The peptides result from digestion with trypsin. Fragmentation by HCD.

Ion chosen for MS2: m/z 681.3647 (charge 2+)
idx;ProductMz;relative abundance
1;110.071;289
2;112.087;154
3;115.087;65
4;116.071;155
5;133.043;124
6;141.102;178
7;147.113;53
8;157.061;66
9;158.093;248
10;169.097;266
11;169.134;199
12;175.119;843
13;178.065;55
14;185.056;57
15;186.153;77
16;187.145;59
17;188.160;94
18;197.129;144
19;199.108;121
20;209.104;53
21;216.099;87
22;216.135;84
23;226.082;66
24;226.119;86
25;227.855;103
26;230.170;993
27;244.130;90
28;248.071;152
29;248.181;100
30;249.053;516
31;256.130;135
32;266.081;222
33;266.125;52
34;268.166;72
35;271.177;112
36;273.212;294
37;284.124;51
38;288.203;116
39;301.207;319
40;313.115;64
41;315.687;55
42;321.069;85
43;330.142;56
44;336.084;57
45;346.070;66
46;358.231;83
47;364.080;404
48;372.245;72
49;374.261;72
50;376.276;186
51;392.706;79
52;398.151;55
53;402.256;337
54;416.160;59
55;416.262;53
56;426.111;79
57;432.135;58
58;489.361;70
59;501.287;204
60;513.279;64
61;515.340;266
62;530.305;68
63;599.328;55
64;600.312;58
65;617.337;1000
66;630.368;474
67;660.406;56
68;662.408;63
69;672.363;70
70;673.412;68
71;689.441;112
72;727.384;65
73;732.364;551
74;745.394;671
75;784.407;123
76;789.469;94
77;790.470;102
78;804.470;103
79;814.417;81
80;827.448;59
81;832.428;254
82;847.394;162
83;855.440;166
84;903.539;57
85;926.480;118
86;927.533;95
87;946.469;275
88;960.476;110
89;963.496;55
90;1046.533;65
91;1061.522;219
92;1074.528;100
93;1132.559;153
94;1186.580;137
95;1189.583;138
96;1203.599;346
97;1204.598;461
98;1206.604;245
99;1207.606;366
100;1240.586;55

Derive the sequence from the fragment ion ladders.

The neutral mass calculated from the precursor m/z 681.3647 and charge 2+ is 1360.715 Da.

y series, read from the C-terminus, starting from water plus a proton (19.018):
y1 175.119: +156.101 = R
y2 288.203: +113.084 = L/I
y3 416.262: +128.059 = Q
y4 530.305: +114.043 = N
y5 617.337: +87.032 = S
y6 732.364: +115.027 = D
y7 847.394: +115.030 = D
y8 960.476: +113.082 = L/I
y9 1061.522: +101.046 = T
What is left from the last y ion to MH+: 300.20 = A with the terminal +229.16

Take a proton (1.007) as the start and read the b series from the N-terminus:
b1 301.207: +300.200 = A with the terminal +229.16
b2 402.256: +101.049 = T
b3 515.340: +113.084 = L/I
b4 630.368: +115.028 = D
b5 745.394: +115.026 = D
b6 832.428: +87.034 = S
b7 946.469: +114.041 = N
b8 1074.528: +128.059 = Q
From the last b ion to the whole peptide (MH+, less water): 269.18 = maybe L/I + R; order not shown

[TMT6plex]-ATIDDSNQLR matches; calculated mass 1360.715 Da. The steps do not tell L from I, so the letters chosen there are not shown by the ladders.

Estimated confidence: almost certain
Assignments: 617.337 [y5], 230.170 [cleaved tag], 175.119 [y1], 745.394 [b5], 732.364 [y6], 630.368 [b4], 402.256 [b2], 301.207 [b1], 273.212 [a1], 946.469 [b7], 515.340 [b3], 832.428 [b6], 158.093 [y1-NH3], 1061.522 [y9], 847.394 [y7], 112.087 [immonium R-NH3], 288.203 [y2], 271.177 [y2-NH3], 960.476 [y8], 1074.528 [b8], 814.417 [b6-H2O], 374.261 [a2], 672.363 [precursor-H2O^2], 530.305 [y4], 727.384 [b5-H2O], 1046.533 [a8], 513.279 [y4-NH3], 600.312 [y5-NH3], 432.135 [DDSN internal], 330.142 [SNQ internal], 599.328 [y5-H2O], 416.262 [y3]